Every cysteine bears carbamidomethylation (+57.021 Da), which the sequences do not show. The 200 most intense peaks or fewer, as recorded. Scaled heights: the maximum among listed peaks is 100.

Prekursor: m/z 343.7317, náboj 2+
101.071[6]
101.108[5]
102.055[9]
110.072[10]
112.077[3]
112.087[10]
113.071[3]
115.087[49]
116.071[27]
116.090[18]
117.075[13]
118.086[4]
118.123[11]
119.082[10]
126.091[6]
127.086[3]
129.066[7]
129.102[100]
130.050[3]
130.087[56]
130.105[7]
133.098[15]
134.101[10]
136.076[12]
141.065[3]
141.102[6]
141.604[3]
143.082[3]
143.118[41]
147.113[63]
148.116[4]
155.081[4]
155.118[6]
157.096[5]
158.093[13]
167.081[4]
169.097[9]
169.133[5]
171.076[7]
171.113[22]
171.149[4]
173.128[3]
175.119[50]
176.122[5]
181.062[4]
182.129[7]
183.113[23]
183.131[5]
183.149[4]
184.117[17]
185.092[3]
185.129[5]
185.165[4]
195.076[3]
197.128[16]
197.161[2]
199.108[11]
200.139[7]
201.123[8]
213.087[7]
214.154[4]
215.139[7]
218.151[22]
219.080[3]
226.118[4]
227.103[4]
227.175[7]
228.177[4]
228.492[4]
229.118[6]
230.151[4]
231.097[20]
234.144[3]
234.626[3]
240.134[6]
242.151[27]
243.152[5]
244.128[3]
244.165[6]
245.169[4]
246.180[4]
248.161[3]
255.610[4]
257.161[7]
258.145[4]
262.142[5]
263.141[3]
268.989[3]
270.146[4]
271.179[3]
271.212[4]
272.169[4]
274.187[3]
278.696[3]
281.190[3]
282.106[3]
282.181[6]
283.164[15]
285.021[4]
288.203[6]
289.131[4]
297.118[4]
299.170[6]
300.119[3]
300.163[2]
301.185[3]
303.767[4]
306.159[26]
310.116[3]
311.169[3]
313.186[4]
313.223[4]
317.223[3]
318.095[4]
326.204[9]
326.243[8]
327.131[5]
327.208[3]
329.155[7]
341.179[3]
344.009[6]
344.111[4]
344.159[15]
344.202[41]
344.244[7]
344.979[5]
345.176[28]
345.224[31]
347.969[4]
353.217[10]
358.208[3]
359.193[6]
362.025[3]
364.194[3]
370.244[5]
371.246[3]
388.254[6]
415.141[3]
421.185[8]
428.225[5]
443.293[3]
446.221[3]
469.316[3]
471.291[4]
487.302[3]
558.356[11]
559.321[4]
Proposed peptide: KGIAVAK, probability 95%
Molecular formula: C31H59N9O8
Intensity explained: 24%
Fragment ions: y1-H2O = 129.102, y1 = 147.113, y1-NH3 = 130.087, y2 = 218.151, y6 = 558.356, b4-NH3 = 353.217, b2-NH3 = 169.097, y2-NH3 = 201.123, y2-H2O = 200.139, y1-H2O isotope = 130.105, y4 = 388.254, b3-NH3 = 282.181, b4 = 370.244, a1 = 101.108, y1 isotope = 148.116, a3 = 271.212, b5 = 469.316, y3 = 317.223

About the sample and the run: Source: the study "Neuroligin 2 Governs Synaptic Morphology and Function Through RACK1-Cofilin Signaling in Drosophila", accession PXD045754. Sample organism: Drosophila melanogaster. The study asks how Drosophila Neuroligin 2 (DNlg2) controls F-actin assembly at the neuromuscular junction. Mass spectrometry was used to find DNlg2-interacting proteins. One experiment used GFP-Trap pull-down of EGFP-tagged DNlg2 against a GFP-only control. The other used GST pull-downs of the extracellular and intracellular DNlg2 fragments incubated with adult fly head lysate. Pull-down of protein complexes from Drosophila adult head lysates with GFP-Trap agarose or GST antibody plus Protein A/G agarose; trypsin digestion; LC-MS/MS on Q Exactive; searched against UniProt Drosophila proteins. Experimental condition: extract: affinity pull-down. Protease used: trypsin. How were the spectra acquired? On Q Exactive, using HCD.